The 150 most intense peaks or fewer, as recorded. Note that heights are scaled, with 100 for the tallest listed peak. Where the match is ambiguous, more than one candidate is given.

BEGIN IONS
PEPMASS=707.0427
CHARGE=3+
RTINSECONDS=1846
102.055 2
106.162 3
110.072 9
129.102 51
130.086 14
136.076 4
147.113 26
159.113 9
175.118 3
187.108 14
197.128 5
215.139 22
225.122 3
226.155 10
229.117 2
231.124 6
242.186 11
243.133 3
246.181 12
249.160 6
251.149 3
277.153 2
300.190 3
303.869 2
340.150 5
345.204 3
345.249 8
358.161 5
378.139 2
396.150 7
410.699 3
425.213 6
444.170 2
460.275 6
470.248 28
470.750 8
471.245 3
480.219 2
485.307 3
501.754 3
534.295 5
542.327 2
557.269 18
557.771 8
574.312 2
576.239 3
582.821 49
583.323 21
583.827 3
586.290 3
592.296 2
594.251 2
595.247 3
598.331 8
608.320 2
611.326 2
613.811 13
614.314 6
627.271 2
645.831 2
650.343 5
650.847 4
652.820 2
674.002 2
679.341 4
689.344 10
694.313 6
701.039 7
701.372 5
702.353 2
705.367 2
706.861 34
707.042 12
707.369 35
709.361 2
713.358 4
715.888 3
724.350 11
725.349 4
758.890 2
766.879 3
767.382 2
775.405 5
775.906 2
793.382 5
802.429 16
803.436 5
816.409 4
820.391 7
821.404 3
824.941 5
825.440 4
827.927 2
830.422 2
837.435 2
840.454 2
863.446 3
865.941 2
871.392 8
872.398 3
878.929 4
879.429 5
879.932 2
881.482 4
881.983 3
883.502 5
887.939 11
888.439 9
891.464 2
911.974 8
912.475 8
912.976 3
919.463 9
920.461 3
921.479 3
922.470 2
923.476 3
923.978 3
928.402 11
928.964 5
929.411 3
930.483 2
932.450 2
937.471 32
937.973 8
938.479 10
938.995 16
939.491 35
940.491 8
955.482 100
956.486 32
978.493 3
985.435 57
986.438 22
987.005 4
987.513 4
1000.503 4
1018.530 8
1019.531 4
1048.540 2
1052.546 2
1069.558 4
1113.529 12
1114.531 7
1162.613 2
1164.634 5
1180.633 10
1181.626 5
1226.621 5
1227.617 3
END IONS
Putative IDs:
1) EIDLVNRDPKHLNDDVVK | 99%
Modifications: none; Calculated monoisotopic mass: 2118.1069 Da; Precursor mass error: -0.3 ppm; Matched intensity: 58%; Bonds covered: 14 of 17; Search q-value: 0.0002; Organism: Homo sapiens; Observed mass: 2118.106 Da
Fragment matches: 102.055 = a1, 110.072 = imm. H, 129.102 = y1-H2O, 130.086 = y1-NH3, 147.113 = y1, 215.139 = a2, 225.122 = b2-H2O, 226.155 = int PK, 229.117 = int ID, 243.133 = b2, 246.181 = y2, 251.149 = int HL, 340.150 = b3-H2O, 345.249 = y3, 358.161 = b3, 444.170 = int NDDV, 460.275 = y4, 470.248 = y8++, 470.750 = y8++ M+1, 471.245 = b4, 480.219 = int HLND, 534.295 = y9++, 574.312 = y10-NH3++, 582.821 = y10++, 583.323 = y10++ M+1, 583.827 = y10++ M+2, 650.343 = b11-H2O++, 650.847 = b11-H2O++ M+1, 689.344 = y6, 701.039 = precursor-H2O+++, 701.372 = precursor-H2O+++ M+1, 705.367 = int PKHLND, 707.042 = precursor+++, 715.888 = b12++, 775.405 = y13++, 775.906 = y13++ M+1, 802.429 = y7, 803.436 = y7 M+1, 824.941 = y14++, 825.440 = y14++ M+1, 830.422 = b14++, 840.454 = b7, 878.929 = b15-H2O++, 879.429 = b15-H2O++ M+1, 879.932 = b15-H2O++ M+2, 881.482 = y15++, 881.983 = y15++ M+1, 887.939 = b15++, 888.439 = b15++ M+1, 921.479 = y8-H2O, 922.470 = y8-NH3, 928.964 = b16-NH3++, 930.483 = y16-NH3++, 937.471 = b16++, 937.973 = b16++ M+1, 938.479 = b16++ M+2, 938.995 = y16++, 939.491 = y8, 940.491 = y8 M+1, 955.482 = b8, 956.486 = b8 M+1, 978.493 = b17-NH3++, 987.005 = b17++, 987.513 = b17++ M+1, 1162.613 = b10-H2O, 1164.634 = y10, 1180.633 = b10, 1181.626 = b10 M+1

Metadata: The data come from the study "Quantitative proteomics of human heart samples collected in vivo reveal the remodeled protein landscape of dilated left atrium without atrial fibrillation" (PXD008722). Sample origin: Homo sapiens. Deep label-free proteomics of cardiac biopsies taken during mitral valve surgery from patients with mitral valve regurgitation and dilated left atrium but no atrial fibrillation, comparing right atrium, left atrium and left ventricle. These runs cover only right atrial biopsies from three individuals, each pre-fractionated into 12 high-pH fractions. Experimental condition: material: right atrium biopsy; clinical group: mitral valve regurgitation; fraction: 1. Proteins were digested with trypsin. Data were collected with HCD fragmentation on Q Exactive.